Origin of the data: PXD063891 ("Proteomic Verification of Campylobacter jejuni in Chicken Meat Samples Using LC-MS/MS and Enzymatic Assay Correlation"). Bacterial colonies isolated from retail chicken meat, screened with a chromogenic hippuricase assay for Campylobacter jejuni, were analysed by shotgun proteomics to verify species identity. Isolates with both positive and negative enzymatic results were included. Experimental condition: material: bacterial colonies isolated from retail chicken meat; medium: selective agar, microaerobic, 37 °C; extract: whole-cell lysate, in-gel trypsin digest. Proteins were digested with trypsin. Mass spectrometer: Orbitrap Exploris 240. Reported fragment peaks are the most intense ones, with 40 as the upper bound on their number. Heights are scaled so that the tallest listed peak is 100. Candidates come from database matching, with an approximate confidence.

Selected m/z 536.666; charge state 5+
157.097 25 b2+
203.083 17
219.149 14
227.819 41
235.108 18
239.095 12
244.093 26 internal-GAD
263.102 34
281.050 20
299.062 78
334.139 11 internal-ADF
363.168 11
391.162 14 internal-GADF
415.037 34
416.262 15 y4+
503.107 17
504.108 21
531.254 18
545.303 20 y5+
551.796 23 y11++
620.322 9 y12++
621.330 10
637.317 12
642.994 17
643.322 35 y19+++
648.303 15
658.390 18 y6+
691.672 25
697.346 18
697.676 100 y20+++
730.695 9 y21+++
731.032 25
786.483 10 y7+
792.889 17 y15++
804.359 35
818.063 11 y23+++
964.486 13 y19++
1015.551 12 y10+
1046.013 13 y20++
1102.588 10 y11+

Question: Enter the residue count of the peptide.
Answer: Number of residues: 26.

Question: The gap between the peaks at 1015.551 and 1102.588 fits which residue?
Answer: The distance between the peaks is 87.037, which fits the residue mass of serine (S), 87.032.

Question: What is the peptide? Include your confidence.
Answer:
* VGADFVYGGTKTEN[+0.9840]HSGGDKLEAVAR (confidence 0.95)

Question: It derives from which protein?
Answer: Major outer membrane protein (FZK63_00410, A0A5Y8WDG0), residues 367 to 392; the same sequence is also encoded elsewhere (other genes: 3).

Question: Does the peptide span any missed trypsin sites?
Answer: The number of missed sites is 2: after K11 and K20.

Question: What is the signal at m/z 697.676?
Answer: Assignment for m/z 697.676: y20+++, i.e. the last 20 residues (YGGTKTENHSGGDKLEAVAR), charge 3+.

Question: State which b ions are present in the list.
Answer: b2.